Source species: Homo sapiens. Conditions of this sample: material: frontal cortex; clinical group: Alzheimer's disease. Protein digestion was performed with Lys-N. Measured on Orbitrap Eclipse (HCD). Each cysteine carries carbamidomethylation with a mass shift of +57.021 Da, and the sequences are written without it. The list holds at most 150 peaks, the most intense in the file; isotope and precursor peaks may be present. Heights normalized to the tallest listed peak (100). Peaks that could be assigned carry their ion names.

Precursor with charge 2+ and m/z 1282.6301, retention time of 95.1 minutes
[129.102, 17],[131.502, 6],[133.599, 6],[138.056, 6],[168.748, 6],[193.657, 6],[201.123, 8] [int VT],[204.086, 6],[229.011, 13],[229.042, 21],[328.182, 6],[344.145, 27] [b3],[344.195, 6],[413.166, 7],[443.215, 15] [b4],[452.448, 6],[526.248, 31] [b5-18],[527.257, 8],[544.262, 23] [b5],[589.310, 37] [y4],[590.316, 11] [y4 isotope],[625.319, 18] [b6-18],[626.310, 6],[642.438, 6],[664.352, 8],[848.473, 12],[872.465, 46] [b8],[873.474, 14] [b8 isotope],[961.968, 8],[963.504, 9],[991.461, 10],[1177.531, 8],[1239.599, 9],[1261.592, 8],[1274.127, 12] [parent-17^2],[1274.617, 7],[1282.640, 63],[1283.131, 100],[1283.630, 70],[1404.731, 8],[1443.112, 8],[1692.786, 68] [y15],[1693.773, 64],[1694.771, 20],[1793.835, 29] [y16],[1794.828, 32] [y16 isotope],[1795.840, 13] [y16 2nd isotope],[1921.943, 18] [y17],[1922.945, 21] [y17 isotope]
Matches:
1. DDLVTVKTPAFAESVTEGDVRWE: good
Mods: none
Molecular formula: C113H174N28O40
Error: +0.6 ppm
Matched intensity: 44%
Bonds covered: 7 of 22
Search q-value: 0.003
Neutral mass: 2563.246 Da
Cleavage: one end was not made by the enzyme